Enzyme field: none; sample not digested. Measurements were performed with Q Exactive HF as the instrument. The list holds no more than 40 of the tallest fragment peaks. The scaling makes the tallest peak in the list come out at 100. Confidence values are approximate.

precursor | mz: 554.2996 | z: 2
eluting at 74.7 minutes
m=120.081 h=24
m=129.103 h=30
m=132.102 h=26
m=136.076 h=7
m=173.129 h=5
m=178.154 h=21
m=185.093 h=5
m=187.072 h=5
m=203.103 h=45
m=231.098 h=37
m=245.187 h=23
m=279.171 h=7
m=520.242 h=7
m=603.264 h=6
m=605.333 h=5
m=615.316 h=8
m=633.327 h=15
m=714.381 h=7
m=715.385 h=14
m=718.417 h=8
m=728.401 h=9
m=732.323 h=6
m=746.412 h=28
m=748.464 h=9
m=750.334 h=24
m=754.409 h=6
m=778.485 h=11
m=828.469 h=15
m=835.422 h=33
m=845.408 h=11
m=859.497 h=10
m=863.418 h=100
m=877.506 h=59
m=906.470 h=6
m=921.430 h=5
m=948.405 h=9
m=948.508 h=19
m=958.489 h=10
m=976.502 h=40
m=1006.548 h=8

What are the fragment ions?
immonium F 120.08
y1+ 132.10
a2+ 203.10
b2+ 231.10
y2+ 245.19
int(EDKF) 520.24
b5+ 603.26
b6-H2O+ 732.32
y6+ 748.46
b6+ 750.33
a7+ 835.42
b7-H2O+ 845.41
y7-H2O+ 859.50
b7+ 863.42
y7+ 877.51
a8+ 948.51
b8-H2O+ 958.49
b8+ 976.50
y8+ 1006.55

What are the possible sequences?
* TEEDKFLLL | 99%